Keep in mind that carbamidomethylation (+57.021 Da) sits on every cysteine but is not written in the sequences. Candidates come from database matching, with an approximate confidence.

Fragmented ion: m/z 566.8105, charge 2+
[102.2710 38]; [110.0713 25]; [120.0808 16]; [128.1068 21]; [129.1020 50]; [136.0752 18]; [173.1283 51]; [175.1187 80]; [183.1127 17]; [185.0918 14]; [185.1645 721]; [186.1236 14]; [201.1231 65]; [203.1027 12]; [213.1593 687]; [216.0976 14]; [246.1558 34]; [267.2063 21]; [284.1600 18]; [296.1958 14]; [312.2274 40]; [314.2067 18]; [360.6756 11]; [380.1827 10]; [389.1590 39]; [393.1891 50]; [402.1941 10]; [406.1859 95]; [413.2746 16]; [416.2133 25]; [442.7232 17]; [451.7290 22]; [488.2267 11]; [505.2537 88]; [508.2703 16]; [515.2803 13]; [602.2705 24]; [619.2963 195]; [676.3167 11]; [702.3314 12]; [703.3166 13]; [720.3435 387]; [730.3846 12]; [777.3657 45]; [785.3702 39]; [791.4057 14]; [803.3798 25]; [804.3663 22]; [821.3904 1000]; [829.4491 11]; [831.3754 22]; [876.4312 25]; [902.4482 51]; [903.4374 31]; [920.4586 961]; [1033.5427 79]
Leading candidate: VLVTTNVCAR, 99%
Modifications: only the fixed ones
Formula: C47H85N15O15S
Mass error: -0.5 ppm
Explained intensity: 91%
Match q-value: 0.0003
Measured neutral mass: 1131.606 Da
Ion assignments:
821.39  y7
920.46  y8
185.16  a2
213.16  b2
720.34  y6
619.30  y5
406.19  y3
505.25  y4
175.12  y1
1033.54  y9
201.12  internal-VT
902.45  y8-H2O
173.13  internal-VT-CO
312.23  b3
389.16  y3-NH3
246.16  y2
903.44  y8-NH3
416.21  internal-VTTN
803.38  y7-H2O
602.27  y5-NH3
804.37  y7-NH3
451.73  y8-H2O 2+
314.21  internal-LVT
183.11  internal-VT-H2O
508.27  y9-H2O 2+
413.27  b4
216.10  internal-TN
296.20  internal-LVT-H2O
185.09  internal-TT-H2O
703.32  y6-NH3
702.33  y6-H2O
203.10  internal-TT
488.23  y4-NH3
360.68  y6 2+
402.19  y7-H2O 2+

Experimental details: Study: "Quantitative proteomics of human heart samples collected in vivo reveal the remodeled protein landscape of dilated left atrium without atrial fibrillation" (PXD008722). The sample was prepared from Homo sapiens. Experimental condition: material: right atrium biopsy; clinical group: mitral valve regurgitation; fraction: 8. The protein sample was treated with trypsin for digestion. Note that the data were acquired on Q Exactive with HCD fragmentation.